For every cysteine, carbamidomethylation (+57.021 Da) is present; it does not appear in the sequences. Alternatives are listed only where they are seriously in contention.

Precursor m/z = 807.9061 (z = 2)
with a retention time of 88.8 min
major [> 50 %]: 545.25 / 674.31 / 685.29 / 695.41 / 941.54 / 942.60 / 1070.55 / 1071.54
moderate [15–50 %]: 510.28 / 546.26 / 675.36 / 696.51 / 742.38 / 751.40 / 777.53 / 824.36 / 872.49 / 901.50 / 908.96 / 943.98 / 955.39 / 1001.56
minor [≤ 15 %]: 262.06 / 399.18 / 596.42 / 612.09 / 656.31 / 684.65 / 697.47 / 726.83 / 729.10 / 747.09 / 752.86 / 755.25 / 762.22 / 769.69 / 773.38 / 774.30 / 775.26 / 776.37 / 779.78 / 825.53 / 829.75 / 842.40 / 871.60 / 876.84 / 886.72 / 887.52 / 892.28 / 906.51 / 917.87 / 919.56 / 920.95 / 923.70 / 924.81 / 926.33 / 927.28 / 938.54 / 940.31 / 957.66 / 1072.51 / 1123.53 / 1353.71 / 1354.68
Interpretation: DMPKVSALVEPSVDQ, very strong, 98%
Modifications: none; Cleavages seen: 5 of 14; Protein's organism: Schizosaccharomyces pombe; Stretches of unproven order: D1-M2, P3-L8, P11-V13, D14-Q15
Fragment assignments: y5 545.25 | b9 941.54 | y6 674.31 | b10 1070.55 | y13²⁺ 685.29 | b9 M+1 942.60 | b10 M+1 1071.54 | y6 M+1 675.36 | y5 M+1 546.26 | b8-H2O 824.36 | y7 773.38 | y6-H2O 656.31 | b8-H2O M+1 825.53 | b8 842.40 | y2 262.06 | b13 1353.71

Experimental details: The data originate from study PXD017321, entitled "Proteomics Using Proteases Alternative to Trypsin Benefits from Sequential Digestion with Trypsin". Sample species: Schizosaccharomyces pombe OY26. Experimental condition: strain: oy26; material: whole cell lysate; extract: in-gel digest with AspN. For digestion, Asp-N was used. Recorded with CID fragmentation (instrument: LTQ Orbitrap Elite). The fragment scans are low resolution (about ±0.5 m/z).